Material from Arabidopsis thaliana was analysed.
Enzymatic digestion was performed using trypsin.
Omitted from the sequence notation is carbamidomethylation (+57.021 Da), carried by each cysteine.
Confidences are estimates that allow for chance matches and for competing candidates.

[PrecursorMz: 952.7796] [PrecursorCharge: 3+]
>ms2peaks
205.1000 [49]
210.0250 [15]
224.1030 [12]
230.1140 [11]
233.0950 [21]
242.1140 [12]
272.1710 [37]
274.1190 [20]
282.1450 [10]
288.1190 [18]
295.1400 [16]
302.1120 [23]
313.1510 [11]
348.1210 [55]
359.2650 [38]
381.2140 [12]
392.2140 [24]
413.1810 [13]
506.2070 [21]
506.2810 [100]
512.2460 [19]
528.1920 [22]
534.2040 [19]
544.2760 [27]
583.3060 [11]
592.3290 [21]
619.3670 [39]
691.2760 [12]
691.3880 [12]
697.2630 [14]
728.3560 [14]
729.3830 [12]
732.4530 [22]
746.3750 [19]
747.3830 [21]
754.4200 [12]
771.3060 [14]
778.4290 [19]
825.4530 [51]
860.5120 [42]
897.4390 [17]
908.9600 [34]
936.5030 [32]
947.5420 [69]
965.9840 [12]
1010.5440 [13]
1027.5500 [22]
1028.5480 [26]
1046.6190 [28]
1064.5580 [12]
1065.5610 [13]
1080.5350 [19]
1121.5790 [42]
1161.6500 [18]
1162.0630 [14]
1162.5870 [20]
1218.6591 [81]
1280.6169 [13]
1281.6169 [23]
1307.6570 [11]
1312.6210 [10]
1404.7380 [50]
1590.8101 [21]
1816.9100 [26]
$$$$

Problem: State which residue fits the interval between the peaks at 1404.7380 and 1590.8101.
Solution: Gap of 186.0721 observed, consistent with residue mass 186.0793 for tryptophan (W).

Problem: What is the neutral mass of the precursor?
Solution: Using (m/z − 1.00728) × 3, the mass is 2855.317 Da.

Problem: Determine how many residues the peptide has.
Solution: It has 24 residues.

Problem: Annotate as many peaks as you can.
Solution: 272.1710 y2 +PR, 506.2810 y4 +PH, 619.3670 y5 +L, 732.4530 y6 +L, 860.5120 y8 +GA, 947.5420 y9 +S, 1046.6190 y10 +V, 1161.6500 y11 +D, 1218.6591 y12 +G, 1404.7380 y13 +W, 1590.8101 y14 +W, 1816.9100 y16 +PE, 908.9600 y16++, 965.9840 y17++ +N, 1080.5350 y19++ +TQ, 1162.0630 y20++ +Y, 1312.6210 y22++ +DW, 233.0950 b2 +TM, 348.1210 b3 +D, 534.2040 b4 +W, 697.2630 b5 +Y, 205.1000 a2, 506.2070 a4, 230.1140 int(TQ), 274.1190 int(DW-CO), 302.1120 int(DW), 413.1810 int(PEW), 771.3060 int(PEWWGD)

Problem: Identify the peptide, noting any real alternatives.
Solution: TMDWYTQNPEWWGDVSGALLPHPR
Conf.: 99%

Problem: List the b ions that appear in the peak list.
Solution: b2, b3, b4 and b5.